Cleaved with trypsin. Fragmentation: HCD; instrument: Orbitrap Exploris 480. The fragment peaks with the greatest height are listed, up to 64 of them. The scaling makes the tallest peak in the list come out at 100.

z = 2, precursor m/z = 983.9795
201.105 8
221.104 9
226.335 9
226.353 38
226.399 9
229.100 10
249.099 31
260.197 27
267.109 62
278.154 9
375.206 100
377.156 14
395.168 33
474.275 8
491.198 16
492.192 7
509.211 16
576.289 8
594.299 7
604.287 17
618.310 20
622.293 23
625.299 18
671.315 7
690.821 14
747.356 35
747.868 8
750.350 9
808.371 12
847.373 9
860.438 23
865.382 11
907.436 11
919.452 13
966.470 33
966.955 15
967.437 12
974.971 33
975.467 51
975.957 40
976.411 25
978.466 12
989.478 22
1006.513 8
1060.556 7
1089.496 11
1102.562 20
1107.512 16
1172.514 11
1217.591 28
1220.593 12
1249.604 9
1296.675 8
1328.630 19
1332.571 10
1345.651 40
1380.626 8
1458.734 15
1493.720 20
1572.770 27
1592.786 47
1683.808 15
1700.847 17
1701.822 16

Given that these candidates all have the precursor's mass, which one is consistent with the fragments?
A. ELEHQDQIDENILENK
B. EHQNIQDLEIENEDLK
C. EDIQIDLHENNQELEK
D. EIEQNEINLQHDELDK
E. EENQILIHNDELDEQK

Result: B, EHQNIQDLEIENEDLK. Matches among the b and y ions: 2 for A, 21 for B, 2 for C, 1 for D and 1 for E.

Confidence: fairly high, 90%
Matched peaks:
260.197: y_2 +LK
618.310: y_5 +NED
747.356: y_6 +E
860.438: y_7 +I
989.478: y_8 +E
1102.562: y_9 +L
1217.591: y_10 +D
1345.651: y_11 +Q
1458.734: y_12 +I
1572.770: y_13 +N
1700.847: y_14 +Q
919.452: y_15 2+ +H
267.109: b_2 +EH
395.168: b_3 +Q
509.211: b_4 +N
622.293: b_5 +I
750.350: b_6 +Q
865.382: b_7 +D
978.466: b_8 +L
1107.512: b_9 +E
1220.593: b_10 +I
1328.630: y_11-NH3
1683.808: y_14-NH3
249.099: b_2-H2O
377.156: b_3-H2O
491.198: b_4-H2O
604.287: b_5-H2O
847.373: b_7-H2O
1089.496: b_9-H2O
594.299: a_5
974.971: parent-H2O 2+
975.467: parent-NH3 2+